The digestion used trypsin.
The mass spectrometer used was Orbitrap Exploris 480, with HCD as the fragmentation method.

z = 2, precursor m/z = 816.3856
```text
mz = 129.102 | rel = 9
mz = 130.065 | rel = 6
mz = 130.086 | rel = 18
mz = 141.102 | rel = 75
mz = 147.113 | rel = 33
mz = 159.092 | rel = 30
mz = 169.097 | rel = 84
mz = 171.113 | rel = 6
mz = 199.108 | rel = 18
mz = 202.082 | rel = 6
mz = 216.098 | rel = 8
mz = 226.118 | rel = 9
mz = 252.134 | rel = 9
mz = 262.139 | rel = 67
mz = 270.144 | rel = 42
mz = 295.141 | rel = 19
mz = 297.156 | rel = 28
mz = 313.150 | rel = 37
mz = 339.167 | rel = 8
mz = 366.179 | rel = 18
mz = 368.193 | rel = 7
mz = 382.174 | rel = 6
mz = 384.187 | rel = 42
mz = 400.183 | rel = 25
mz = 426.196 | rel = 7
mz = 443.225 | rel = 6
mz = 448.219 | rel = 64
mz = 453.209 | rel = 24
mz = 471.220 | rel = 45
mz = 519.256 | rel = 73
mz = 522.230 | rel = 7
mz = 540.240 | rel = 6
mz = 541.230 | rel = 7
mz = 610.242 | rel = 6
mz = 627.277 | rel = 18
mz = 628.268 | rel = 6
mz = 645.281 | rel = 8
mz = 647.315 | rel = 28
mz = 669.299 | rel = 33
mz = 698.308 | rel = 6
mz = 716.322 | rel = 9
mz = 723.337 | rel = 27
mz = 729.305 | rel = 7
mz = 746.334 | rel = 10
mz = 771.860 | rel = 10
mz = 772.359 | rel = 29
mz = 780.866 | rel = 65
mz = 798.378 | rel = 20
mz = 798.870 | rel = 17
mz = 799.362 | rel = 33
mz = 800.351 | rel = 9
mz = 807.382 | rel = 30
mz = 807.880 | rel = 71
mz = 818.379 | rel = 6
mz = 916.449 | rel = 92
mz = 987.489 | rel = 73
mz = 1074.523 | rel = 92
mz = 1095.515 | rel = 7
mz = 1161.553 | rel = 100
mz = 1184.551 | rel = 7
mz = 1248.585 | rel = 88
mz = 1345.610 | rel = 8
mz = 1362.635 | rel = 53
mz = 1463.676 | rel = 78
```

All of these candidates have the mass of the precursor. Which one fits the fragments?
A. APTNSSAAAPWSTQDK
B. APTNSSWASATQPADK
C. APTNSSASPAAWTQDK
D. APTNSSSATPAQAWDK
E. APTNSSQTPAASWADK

Choose D, APTNSSSATPAQAWDK.

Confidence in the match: 99%
Peak annotations: y1-18 = 129.102, y1-17 = 130.086, a2 = 141.102, y1 = 147.113, immonium W = 159.092, b2 = 169.097, internal PT-28 = 171.113, internal PT = 199.108, internal NS = 202.082, internal TN = 216.098, b3-18 = 252.134, y2 = 262.139, b3 = 270.144, internal PTN-18 = 295.141, internal PAQ = 297.156, internal PTN = 313.150, b4-18 = 366.179, internal PAQA = 368.193, b4 = 384.187, internal PTNS = 400.183, a5 = 443.225, y3 = 448.219, b5-18 = 453.209, b5 = 471.220, y4 = 519.256, b6-18 = 540.240, b6-17 = 541.230, b7-18 = 627.277, b7 = 645.281, y5 = 647.315, internal PAQAWD = 669.299, b8-18 = 698.308, b8 = 716.322, y14-18(2+) = 723.337, y15-18(2+) = 771.860, y15-17(2+) = 772.359, y15(2+) = 780.866, y7-17 = 798.378, b9-18 = 799.362, p-18(2+) = 807.382, p-17(2+) = 807.880, y8 = 916.449, y9 = 987.489, y10 = 1074.523, b12-18 = 1095.515, y11 = 1161.553, b13 = 1184.551, y12 = 1248.585, y13-17 = 1345.610, y13 = 1362.635, y14 = 1463.676